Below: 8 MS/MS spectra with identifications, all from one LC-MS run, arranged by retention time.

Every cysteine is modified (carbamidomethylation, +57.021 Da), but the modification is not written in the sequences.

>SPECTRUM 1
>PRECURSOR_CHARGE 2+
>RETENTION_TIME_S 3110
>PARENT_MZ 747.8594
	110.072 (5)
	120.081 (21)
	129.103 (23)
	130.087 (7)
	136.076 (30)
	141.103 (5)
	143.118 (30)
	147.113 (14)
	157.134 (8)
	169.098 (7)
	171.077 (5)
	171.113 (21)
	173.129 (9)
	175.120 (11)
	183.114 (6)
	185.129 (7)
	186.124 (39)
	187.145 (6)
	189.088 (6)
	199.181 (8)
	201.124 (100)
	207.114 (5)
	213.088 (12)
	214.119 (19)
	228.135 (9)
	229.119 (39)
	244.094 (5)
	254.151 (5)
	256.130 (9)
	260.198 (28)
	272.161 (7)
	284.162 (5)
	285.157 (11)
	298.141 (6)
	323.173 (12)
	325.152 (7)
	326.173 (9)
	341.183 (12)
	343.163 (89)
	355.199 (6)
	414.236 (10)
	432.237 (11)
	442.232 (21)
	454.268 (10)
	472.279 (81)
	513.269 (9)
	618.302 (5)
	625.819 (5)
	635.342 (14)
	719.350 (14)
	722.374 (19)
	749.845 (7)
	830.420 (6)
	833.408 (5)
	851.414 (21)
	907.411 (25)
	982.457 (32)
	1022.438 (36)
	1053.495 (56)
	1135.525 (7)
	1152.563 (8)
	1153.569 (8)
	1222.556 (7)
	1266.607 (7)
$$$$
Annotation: 129.103 -> y1-H2O; 130.087 -> y1-NH3; 136.076 -> imm(Y); 147.113 -> y1; 186.124 -> NV-CO internal; 201.124 -> a2; 213.088 -> PD internal; 214.119 -> NV internal; 228.135 -> IN internal; 229.119 -> b2; 260.198 -> y2; 285.157 -> NVA internal; 325.152 -> b3-H2O; 326.173 -> PDL internal; 343.163 -> b3; 414.236 -> a4; 442.232 -> b4; 454.268 -> y4-H2O; 472.279 -> y4; 513.269 -> b5; 635.342 -> y5; 722.374 -> y6; 833.408 -> y7-H2O; 851.414 -> y7; 982.457 -> y8; 1053.495 -> y9; 1152.563 -> y10; 1153.569 -> y10 13C; 1266.607 -> y11
Sequence: DINVAMESYPDLK (confident)
PTMs: none; Monoisotopic mass: 1493.7072 Da; Error: -2.0 ppm; Matched intensity: 68%
Looks chimeric with: AVTSIDGMTADWAR/2 at m/z 747.36, with 171.113 -> b2; 175.120 -> y1; 272.161 -> b3; 432.237 -> y3; 618.302 -> y5; 719.350 -> y6; 907.411 -> y8; 1022.438 -> y9; 1135.525 -> y10; 1222.556 -> y11

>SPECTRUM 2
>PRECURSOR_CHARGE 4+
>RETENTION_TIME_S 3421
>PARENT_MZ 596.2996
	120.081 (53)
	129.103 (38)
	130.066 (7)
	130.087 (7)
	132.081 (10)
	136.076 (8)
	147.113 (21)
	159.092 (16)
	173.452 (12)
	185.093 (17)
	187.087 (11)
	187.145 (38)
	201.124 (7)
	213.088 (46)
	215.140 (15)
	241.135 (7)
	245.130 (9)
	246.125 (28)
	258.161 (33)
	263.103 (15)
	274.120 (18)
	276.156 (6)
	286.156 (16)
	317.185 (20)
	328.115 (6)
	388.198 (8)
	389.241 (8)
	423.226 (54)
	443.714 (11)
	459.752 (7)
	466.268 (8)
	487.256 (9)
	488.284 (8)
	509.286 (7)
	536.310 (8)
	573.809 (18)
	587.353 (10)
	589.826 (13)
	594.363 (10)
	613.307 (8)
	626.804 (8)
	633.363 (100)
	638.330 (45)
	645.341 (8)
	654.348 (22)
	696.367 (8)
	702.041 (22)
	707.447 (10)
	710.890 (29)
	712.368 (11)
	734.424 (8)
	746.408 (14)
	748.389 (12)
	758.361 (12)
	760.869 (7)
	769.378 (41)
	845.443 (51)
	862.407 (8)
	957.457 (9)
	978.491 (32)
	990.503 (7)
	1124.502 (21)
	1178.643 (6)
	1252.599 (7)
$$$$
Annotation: 120.081 -> imm(F); 129.103 -> y1-H2O; 130.087 -> y1-NH3; 147.113 -> y1; 159.092 -> imm(W); 185.093 -> DP-CO internal; 213.088 -> DP internal; 245.130 -> PF internal; 258.161 -> a2; 263.103 -> FD internal; 276.156 -> y2; 286.156 -> b2; 317.185 -> y5²⁺; 328.115 -> DPD internal; 389.241 -> y3; 423.226 -> y7²⁺; 459.752 -> b8²⁺; 487.256 -> PFLE internal; 509.286 -> b9²⁺; 536.310 -> y4; 573.809 -> b10²⁺; 633.363 -> y5; 638.330 -> b11²⁺; 748.389 -> y6; 760.869 -> b13-NH3²⁺; 769.378 -> b13²⁺; 845.443 -> y7
Sequence: WVKPGVHNVEEFDPDPFLEK (confident)
PTMs: none; Monoisotopic mass: 2381.1692 Da; Error: +0.0 ppm; Matched intensity: 58%
Looks chimeric with: SWDRVNQALENDEIIKGYVK/4 at m/z 595.06, with 274.120 -> b2; 466.268 -> y4; 594.363 -> y5; 707.447 -> y6; 758.361 -> b6; 957.457 -> b8; 1178.643 -> y10

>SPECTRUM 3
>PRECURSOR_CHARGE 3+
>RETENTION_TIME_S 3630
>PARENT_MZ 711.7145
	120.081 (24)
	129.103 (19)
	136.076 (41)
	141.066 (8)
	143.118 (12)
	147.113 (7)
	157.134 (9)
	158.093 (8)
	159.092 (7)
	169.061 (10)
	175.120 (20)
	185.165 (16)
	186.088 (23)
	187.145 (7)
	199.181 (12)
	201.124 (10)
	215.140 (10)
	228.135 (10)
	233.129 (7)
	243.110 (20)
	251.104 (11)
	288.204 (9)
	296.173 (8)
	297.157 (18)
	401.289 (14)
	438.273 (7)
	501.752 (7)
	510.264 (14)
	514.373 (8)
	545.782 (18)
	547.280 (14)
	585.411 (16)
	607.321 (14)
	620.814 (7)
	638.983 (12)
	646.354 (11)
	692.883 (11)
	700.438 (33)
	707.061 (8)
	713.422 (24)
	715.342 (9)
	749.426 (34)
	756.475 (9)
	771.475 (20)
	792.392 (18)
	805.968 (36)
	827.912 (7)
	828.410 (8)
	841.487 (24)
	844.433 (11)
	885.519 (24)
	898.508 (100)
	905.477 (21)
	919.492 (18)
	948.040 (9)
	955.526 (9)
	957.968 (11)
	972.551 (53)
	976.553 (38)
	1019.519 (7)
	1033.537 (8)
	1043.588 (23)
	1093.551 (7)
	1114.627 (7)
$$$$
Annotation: 136.076 -> imm(Y); 158.093 -> y1-NH3; 175.120 -> y1; 288.204 -> y2; 401.289 -> y3; 501.752 -> b9-NH3²⁺; 510.264 -> b9²⁺; 514.373 -> y4; 545.782 -> b10²⁺; 585.411 -> y5; 700.438 -> y6; 771.475 -> y7; 792.392 -> b7; 885.519 -> y8; 905.477 -> b8; 955.526 -> y9-NH3; 972.551 -> y9; 1019.519 -> b9; 1043.588 -> y10; 1114.627 -> y11
Sequence: YGSKQDLLNAASNADAIIIR (confident)
PTMs: none; Monoisotopic mass: 2132.1226 Da; Error: -0.4 ppm; Matched intensity: 35%

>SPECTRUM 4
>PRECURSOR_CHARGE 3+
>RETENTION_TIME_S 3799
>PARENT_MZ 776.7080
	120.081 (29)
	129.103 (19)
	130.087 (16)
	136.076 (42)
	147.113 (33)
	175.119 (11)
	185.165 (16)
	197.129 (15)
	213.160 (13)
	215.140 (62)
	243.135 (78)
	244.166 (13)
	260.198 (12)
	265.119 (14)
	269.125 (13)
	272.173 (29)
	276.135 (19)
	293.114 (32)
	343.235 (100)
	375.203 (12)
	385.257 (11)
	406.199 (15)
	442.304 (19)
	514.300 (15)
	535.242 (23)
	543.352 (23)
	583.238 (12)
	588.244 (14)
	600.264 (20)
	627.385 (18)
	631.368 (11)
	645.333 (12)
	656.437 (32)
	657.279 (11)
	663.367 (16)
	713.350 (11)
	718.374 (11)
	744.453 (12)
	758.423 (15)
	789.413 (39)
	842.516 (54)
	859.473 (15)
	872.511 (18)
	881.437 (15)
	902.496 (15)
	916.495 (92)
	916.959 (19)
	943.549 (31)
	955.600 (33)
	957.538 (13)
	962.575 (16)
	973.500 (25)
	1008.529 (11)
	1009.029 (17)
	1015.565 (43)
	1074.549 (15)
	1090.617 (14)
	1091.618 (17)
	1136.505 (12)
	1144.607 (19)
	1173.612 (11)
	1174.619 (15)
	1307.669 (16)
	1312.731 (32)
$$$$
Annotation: 120.081 -> imm(F); 129.103 -> y1-H2O; 130.087 -> y1-NH3; 147.113 -> y1; 260.198 -> y2; 657.279 -> b10²⁺; 718.374 -> y7; 789.413 -> y8; 902.496 -> y9
Sequence: FNDFRVECMNLIAESGGQIK (probable)
PTMs: only the fixed ones; Monoisotopic mass: 2327.1038 Da; Error: -0.7 ppm; Matched intensity: 12%

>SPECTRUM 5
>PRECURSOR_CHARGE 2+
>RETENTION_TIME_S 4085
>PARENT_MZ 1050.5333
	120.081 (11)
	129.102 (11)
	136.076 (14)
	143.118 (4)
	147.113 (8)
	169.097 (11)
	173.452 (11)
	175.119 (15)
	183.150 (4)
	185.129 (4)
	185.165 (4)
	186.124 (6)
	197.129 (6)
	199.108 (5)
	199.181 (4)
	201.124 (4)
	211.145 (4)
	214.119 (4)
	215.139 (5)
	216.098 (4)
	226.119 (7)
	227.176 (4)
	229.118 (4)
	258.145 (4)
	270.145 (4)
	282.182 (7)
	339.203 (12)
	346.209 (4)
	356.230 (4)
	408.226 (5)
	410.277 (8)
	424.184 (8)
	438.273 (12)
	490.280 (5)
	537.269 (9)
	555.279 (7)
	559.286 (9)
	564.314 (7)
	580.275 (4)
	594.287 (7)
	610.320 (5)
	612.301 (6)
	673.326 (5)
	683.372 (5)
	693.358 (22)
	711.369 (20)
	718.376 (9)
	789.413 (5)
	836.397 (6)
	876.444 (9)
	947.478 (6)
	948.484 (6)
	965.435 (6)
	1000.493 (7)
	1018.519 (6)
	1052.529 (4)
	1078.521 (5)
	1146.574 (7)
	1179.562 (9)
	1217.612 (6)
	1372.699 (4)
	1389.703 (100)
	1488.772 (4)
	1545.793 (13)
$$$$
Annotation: 136.076 -> imm(Y); 169.097 -> PA internal; 175.119 -> y1; 183.150 -> PI-CO internal; 185.129 -> AL internal; 197.129 -> VP internal; 199.108 -> TP internal; 211.145 -> PI internal; 215.139 -> IT internal; 270.145 -> TPA internal; 282.182 -> PAL internal; 339.203 -> PALG internal; 424.184 -> b5-H2O; 438.273 -> PALGV internal; 537.269 -> b6-H2O; 555.279 -> b6; 559.286 -> y5; 594.287 -> b7-H2O; 612.301 -> b7; 673.326 -> y6; 683.372 -> a8; 693.358 -> b8-H2O; 711.369 -> b8; 836.397 -> y7; 965.435 -> y8; 1078.521 -> y9; 1179.562 -> y10; 1389.703 -> y12; 1488.772 -> y13; 1545.793 -> y14
Sequence: GDTPALGVPITLEYNPTADR (confident)
PTMs: none; Monoisotopic mass: 2099.0535 Da; Error: -0.7 ppm; Matched intensity: 63%

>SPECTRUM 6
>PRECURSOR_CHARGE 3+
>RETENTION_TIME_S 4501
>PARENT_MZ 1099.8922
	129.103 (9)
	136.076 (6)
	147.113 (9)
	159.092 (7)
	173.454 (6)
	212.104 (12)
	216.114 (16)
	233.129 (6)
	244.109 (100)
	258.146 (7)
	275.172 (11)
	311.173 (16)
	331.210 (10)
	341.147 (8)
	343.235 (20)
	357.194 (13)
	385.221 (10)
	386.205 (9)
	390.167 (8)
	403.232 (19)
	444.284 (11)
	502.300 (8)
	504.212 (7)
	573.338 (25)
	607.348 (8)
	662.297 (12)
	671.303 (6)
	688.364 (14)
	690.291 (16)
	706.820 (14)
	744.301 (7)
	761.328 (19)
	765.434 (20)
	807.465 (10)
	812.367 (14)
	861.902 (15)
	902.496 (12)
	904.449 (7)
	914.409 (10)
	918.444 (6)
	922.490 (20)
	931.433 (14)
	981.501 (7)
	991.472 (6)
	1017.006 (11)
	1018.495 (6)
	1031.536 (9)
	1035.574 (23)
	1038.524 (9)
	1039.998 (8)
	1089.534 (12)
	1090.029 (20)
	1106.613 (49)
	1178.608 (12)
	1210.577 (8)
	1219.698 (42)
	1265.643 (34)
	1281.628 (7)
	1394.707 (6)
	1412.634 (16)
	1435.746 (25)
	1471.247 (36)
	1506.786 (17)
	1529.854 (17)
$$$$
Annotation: 129.103 -> y1-H2O; 136.076 -> imm(Y); 147.113 -> y1; 159.092 -> imm(W); 212.104 -> PN internal; 216.114 -> a2; 244.109 -> b2; 311.173 -> PNV internal; 343.235 -> y3; 357.194 -> b3; 444.284 -> y4; 607.348 -> y5; 765.434 -> y14²⁺; 807.465 -> y7; 922.490 -> y8; 1035.574 -> y9; 1039.998 -> b19²⁺; 1106.613 -> y10; 1219.698 -> y11; 1281.628 -> b11; 1394.707 -> b12; 1471.247 -> y27²⁺; 1529.854 -> y14
Sequence: GWIPADENRELLGDSDPNVIAIDSIYTPVK (probable)
PTMs: none; Monoisotopic mass: 3296.6565 Da; Error: -0.5 ppm; Matched intensity: 48%
Looks chimeric with: YPENWAGLSFETLDAVQQK/2 at m/z 1098.53, with 275.172 -> y2; 390.167 -> b3; 403.232 -> y3; 502.300 -> y4; 504.212 -> b4; 573.338 -> y5; 688.364 -> y6; 690.291 -> b5; 761.328 -> b6; 902.496 -> y8; 931.433 -> b8; 1031.536 -> y9; 1178.608 -> y10; 1265.643 -> y11; 1435.746 -> y13; 1506.786 -> y14

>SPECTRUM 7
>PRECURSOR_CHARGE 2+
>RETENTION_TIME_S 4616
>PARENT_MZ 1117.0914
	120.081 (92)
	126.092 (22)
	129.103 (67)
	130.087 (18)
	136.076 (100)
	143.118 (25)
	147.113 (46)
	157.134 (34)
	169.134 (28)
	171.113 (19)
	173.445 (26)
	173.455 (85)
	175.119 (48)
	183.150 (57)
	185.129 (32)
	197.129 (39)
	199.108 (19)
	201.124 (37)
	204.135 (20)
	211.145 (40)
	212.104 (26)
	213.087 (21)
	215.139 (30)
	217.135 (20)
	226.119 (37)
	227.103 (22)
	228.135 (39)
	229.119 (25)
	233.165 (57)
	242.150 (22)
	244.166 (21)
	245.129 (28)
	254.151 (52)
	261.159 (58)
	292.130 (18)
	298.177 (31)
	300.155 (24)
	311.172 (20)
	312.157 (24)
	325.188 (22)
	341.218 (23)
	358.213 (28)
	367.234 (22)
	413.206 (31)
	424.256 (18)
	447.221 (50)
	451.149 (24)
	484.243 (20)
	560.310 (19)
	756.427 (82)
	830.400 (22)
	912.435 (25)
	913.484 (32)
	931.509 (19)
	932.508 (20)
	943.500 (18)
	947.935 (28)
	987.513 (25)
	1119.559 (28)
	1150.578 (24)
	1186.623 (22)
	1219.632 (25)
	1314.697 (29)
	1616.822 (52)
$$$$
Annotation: 120.081 -> imm(F); 129.103 -> y1-H2O; 130.087 -> y1-NH3; 147.113 -> y1; 233.165 -> a2; 261.159 -> b2; 298.177 -> PIS internal; 300.155 -> IAD internal; 358.213 -> LFP internal; 413.206 -> PISD internal; 447.221 -> y4; 560.310 -> y5; 756.427 -> y7; 913.484 -> y17²⁺; 1186.623 -> y11; 1314.697 -> y12
Sequence: FLFPISDVQTDTLPVIADNK (probable)
PTMs: none; Monoisotopic mass: 2232.1678 Da; Error: +0.2 ppm; Matched intensity: 32%

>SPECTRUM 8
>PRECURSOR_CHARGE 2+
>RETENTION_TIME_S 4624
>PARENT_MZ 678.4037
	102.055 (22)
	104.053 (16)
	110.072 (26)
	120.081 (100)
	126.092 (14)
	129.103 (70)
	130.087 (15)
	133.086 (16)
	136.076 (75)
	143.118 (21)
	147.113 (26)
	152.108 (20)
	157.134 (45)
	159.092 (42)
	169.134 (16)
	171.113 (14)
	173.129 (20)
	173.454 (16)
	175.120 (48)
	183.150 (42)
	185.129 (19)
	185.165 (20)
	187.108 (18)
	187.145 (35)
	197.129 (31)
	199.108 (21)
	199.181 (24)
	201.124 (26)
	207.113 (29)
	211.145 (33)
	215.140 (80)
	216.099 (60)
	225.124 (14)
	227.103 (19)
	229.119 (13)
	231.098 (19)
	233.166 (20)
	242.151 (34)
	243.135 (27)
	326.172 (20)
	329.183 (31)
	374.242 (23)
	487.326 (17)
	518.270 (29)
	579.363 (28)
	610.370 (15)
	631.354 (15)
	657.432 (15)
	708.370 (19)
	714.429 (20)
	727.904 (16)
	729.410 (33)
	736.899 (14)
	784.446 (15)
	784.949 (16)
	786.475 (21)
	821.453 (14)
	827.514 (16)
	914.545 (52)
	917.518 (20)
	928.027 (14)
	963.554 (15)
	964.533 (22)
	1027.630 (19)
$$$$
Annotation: 175.120 -> y1; 216.099 -> b2; 329.183 -> b3; 714.429 -> y6; 827.514 -> y7; 914.545 -> y8; 1027.630 -> y9
Sequence: TNLLSLANQILR (probable)
PTMs: none; Monoisotopic mass: 1354.7932 Da; Error: -0.3 ppm; Matched intensity: 14%

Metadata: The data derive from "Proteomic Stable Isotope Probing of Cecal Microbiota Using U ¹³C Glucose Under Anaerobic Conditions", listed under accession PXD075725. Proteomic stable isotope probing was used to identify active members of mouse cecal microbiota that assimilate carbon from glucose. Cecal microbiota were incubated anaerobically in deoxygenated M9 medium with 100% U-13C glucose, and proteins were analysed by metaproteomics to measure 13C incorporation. Sample details: organism: mouse cecal microbiota; treatment: 100% U-13C glucose labelling; medium: deoxygenated M9 medium with 0.3 g/L sodium thioglycolate; setting: anaerobic incubation. Proteins were proteolysed with trypsin. Peptides were fragmented with HCD and the spectra were recorded on Orbitrap Fusion Lumos.